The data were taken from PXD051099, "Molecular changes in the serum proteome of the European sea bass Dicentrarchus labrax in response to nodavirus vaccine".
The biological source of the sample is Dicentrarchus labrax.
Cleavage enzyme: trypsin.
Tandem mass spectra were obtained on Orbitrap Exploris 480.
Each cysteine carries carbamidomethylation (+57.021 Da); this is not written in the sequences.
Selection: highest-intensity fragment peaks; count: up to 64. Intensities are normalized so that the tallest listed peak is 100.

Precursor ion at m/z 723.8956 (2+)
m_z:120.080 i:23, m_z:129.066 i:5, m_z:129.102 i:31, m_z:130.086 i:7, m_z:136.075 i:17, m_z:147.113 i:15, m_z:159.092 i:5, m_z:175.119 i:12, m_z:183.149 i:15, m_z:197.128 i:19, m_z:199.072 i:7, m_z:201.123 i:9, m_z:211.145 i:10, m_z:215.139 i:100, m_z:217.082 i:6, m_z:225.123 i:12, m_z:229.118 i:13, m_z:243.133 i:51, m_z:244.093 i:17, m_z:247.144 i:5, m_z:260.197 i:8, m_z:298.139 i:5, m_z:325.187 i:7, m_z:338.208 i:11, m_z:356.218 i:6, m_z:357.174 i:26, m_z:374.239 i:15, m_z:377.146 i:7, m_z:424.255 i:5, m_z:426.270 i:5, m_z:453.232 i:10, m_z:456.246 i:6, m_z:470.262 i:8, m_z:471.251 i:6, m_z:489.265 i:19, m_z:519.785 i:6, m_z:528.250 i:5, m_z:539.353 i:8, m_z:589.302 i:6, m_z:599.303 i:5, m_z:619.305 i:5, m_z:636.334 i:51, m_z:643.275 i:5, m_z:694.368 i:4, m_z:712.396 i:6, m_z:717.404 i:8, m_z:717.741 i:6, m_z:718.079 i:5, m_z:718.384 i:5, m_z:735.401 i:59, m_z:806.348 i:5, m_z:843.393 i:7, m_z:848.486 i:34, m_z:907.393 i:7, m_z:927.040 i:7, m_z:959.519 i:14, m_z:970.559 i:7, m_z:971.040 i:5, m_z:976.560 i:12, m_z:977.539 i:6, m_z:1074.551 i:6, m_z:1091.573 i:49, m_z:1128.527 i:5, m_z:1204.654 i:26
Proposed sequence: EIIDQLVFDNLK
ID confidence: firm
Formula: C66H107N15O21
Monoisotopic mass: 1445.7766 Da
Explained intensity: 73%
Cleavages seen: 9 of 11
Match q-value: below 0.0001
Source protein: Vitellogenin domain-containing protein (apobb.1, A0A8C4GX89)
Neutral mass: 1445.777 Da
Order not shown by the fragments: E1-I2, D4-Q5
Ion assignments: 120.08 = Imm-F, 129.10 = y1-18, 130.09 = y1-17, 147.11 = y1, 201.12 = int ID-28, 215.14 = a2, 225.12 = b2-18, 229.12 = int ID, 243.13 = b2, 244.09 = int DQ, 247.14 = int VF, 260.20 = y2, 338.21 = b3-18, 356.22 = b3, 357.17 = int IDQ, 374.24 = y3, 377.15 = int FDN, 453.23 = b4-18, 456.25 = int DQLV, 470.26 = int IIDQ, 489.27 = y4, 599.30 = b5, 619.31 = y5-17, 636.33 = y5, 718.38 = y6-17, 735.40 = y6, 848.49 = y7, 959.52 = y8-17, 1074.55 = y9-17, 1091.57 = y9, 1204.65 = y10